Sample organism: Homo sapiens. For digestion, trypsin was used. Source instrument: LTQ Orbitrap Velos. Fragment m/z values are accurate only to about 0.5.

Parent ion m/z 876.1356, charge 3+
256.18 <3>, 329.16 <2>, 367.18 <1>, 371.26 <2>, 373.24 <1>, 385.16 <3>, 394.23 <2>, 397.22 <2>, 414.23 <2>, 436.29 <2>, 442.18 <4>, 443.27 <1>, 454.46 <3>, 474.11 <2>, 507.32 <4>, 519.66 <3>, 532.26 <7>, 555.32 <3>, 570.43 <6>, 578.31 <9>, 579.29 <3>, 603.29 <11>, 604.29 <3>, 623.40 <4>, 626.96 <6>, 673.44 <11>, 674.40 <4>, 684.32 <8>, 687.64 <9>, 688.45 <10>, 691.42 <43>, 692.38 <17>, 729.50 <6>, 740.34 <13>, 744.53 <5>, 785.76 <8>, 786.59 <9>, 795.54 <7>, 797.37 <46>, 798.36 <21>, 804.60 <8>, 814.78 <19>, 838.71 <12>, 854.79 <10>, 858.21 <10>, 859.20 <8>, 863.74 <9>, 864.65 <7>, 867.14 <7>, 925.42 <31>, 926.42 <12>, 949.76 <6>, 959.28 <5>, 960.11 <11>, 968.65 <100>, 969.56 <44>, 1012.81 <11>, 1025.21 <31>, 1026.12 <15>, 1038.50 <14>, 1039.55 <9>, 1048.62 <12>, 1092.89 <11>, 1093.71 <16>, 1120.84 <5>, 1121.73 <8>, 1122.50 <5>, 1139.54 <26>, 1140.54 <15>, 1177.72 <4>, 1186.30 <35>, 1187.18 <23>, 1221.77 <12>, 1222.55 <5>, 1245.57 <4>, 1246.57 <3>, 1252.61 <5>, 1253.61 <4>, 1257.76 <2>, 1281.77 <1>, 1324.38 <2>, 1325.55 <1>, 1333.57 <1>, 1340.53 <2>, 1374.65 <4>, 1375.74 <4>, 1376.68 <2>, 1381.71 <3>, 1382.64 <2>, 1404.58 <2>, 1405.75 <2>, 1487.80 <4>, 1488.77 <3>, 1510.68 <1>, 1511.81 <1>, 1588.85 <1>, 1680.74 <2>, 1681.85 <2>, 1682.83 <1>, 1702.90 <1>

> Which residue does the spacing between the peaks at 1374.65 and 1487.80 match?
Spacing 113.15 -> leucine or isoleucine (L/I), residue mass 113.08.

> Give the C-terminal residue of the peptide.
Arginine, R.

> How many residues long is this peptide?
24 residues long.

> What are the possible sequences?
IAAGEK[Label:13C(6)15N(2)]IPLSQEEITLQGHAFEAR[Label:13C(6)15N(4)] (firm)

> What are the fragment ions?
385.16 is y3; 442.18 is b5; 443.27 is b5 isotope; 519.66 is y9^2+; 532.26 is y4; 578.31 is b6; 579.29 is b6 isotope; 603.29 is y5; 604.29 is y5 isotope; 623.40 is b12^2+; 626.96 is y11^2+; 673.44 is b7-H2O; 687.64 is b13^2+; 691.42 is b7 or y12^2+; 740.34 is y6; 744.53 is b14^2+; 797.37 is y7; 798.36 is y7 isotope; 814.78 is y22^3+ or b23^3+; 838.71 is y23^3+; 863.74 is y15^2+; 925.42 is y8; 926.42 is y8 isotope; 968.65 is y17^2+; 1012.81 is b19^2+; 1025.21 is y18^2+; 1038.50 is y9; 1039.55 is y9 isotope; 1092.89 is y19^2+; 1121.73 is b21^2+; 1139.54 is y10; 1140.54 is y10 isotope; 1186.30 is y21^2+ or b22^2+; 1221.77 is y22^2+ or b23^2+; 1245.57 is b12; 1246.57 is b12 isotope; 1252.61 is y11; 1253.61 is y11 isotope; 1374.65 is b13; 1375.74 is b13 isotope; 1381.71 is y12; 1382.64 is y12 isotope; 1487.80 is b14; 1488.77 is b14 isotope; 1510.68 is y13; 1511.81 is y13 isotope; 1588.85 is b15

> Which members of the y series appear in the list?
y3, y4, y5, y6, y7, y8, y9, y10, y11, y12, y13, y15, y17, y18, y19 and y23.

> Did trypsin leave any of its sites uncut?
No missed sites.

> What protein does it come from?
Methylcrotonoyl-CoA carboxylase subunit alpha, mitochondrial (MCCC1, Q96RQ3), residues 362 to 385.

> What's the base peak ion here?
Ion: y17^2+. m/z: 968.65. Corresponds to the last 17 residues (PLSQEEITLQGHAFEAR), charge 2+.